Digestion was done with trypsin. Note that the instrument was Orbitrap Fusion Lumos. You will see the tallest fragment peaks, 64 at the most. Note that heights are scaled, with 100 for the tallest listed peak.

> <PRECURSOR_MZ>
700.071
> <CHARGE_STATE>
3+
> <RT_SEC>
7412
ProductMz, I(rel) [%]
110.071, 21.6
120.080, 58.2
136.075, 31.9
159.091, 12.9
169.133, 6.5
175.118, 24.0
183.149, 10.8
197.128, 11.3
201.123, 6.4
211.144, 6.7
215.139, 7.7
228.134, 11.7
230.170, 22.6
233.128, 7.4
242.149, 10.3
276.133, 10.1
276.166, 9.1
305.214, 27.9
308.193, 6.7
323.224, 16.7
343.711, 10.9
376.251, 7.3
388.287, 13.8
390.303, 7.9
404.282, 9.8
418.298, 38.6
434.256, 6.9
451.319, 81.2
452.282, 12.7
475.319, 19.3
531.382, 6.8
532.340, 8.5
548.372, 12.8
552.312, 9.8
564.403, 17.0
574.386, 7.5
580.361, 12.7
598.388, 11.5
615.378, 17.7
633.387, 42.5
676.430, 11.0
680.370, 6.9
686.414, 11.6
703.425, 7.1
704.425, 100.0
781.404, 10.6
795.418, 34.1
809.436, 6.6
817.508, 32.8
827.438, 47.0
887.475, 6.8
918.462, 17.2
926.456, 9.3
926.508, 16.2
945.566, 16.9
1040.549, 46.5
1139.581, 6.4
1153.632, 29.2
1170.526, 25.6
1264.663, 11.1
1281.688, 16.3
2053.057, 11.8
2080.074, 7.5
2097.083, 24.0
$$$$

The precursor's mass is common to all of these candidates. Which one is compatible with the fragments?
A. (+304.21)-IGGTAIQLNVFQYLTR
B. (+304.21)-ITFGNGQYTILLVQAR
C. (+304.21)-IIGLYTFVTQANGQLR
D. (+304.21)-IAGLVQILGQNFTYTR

Pick A, (+304.21)-IGGTAIQLNVFQYLTR. Counting the matched b and y ions gives 16 for A, 2 for B, 4 for C and 3 for D.

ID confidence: very strong, 99%
Fragment assignments: imm F (120.08), imm Y (136.08), y_1 (175.12), int(LT-H2O) (197.13), int(LT) (215.14), int(LN) (228.13), int(IQ) (242.15), int(FQ) (276.13), y_2 (276.17), tag ion (305.21), a_1 (390.30), b_1 (418.30), b_2 (475.32), b_3 (532.34), y_4 (552.31), b_4-H2O (615.38), b_4 (633.39), a_5 (676.43), y_5 (680.37), b_5-H2O (686.41), b_5 (704.43), y_6-H2O (809.44), b_6 (817.51), y_6 (827.44), y_7 (926.51), b_7 (945.57), y_8 (1040.55), y_9 (1153.63), y_10-NH3 (1264.66), y_10 (1281.69)